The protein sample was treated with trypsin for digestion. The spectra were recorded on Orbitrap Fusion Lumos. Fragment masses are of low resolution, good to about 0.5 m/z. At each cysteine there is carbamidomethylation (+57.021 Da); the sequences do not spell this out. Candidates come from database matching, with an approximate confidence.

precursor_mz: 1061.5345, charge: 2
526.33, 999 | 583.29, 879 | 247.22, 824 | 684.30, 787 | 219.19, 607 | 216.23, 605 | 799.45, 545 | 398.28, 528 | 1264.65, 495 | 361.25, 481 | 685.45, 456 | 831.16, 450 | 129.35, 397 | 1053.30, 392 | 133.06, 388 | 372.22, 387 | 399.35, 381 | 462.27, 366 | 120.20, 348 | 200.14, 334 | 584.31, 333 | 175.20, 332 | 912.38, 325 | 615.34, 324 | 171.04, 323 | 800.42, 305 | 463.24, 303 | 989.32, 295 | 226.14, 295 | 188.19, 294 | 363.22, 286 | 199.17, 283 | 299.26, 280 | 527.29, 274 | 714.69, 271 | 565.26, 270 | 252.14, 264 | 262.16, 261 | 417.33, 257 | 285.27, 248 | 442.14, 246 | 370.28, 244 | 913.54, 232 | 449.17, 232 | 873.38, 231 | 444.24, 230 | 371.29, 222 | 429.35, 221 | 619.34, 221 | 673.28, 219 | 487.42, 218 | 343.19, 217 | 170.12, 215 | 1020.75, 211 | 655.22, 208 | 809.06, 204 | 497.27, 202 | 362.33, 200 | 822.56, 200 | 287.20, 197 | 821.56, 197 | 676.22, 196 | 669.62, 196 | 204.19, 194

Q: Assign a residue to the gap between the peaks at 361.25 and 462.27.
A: That is a gap of 101.02, so it matches threonine (T) (residue mass 101.05).

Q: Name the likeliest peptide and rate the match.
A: VFNTPTAQGFFLDTGPGPQK
ID confidence: 99%

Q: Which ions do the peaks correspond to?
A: {"372.22": "y3", "429.35": "y4", "526.33": "y5", "583.29": "y6", "684.30": "y7", "799.45": "y8", "912.38": "y9", "831.16": "y16++", "247.22": "b2", "361.25": "b3", "462.27": "b4", "565.26": "y6-H2O", "343.19": "b3-H2O", "444.24": "b4-H2O", "219.19": "a2", "120.20": "immonium F", "527.29": "y5 isotope", "584.31": "y6 isotope", "685.45": "y7 isotope", "800.42": "y8 isotope", "913.54": "y9 isotope"}

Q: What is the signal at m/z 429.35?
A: m/z: 429.35 | Ion: y4 | Description: the last 4 residues (GPQK), charge 1+

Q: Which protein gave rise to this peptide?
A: Putative virion structural protein 16 (SPN3US_0150, G5DEP3), residues 73 to 92.

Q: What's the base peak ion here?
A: m/z 526.33, ion y5, the last 5 residues (PGPQK), charge 1+.

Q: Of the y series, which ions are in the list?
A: y3, y4, y5, y6, y7, y8, y9 and y16.